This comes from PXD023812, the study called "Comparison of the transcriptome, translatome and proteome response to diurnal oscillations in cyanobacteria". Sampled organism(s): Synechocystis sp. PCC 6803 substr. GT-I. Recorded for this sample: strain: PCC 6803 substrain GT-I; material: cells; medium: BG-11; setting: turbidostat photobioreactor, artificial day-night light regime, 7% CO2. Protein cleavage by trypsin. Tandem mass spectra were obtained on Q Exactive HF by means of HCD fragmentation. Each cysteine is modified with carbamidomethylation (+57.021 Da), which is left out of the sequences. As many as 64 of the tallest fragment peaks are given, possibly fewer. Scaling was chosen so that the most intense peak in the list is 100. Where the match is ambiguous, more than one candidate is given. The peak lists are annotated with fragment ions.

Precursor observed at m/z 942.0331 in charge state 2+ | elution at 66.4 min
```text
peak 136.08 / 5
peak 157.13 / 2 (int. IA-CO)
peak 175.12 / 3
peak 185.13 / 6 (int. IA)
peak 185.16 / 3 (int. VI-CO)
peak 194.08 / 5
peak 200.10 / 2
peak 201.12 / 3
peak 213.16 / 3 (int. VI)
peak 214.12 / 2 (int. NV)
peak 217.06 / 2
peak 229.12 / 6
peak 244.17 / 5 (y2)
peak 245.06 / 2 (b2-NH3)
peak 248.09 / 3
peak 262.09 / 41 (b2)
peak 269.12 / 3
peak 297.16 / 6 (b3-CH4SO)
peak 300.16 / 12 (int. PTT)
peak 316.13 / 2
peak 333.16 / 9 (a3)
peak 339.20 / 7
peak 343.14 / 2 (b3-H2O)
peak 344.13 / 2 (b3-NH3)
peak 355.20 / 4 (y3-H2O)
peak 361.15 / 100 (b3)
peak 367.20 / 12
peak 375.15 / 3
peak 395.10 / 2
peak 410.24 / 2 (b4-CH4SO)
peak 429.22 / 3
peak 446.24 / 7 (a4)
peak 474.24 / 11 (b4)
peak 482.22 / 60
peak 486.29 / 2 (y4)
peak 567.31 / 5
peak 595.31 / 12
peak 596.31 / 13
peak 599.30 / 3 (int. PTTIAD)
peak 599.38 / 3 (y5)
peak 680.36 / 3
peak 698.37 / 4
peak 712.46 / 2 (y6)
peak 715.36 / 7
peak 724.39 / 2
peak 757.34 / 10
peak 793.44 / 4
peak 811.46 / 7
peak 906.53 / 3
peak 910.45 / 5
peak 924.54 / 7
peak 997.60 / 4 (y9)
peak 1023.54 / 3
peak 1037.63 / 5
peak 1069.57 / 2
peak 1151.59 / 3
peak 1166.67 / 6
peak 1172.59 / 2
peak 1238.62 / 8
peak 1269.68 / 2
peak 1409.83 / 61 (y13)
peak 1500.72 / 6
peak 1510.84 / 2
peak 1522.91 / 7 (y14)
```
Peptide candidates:
#1 M[Oxidation]NVIPTTIADVLILEPK	very strong
Modified residues: oxidation on M1
Monoisotopic mass: 1882.0485 Da
Mass error: +1.7 ppm
Bond coverage: 8 of 16
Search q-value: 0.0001
Taxon: Synechocystis sp.
Observed mass: 1882.052 Da
Order taken from the database: M1-N2, P5-I8, A9-V11, L14-E15, P16-K17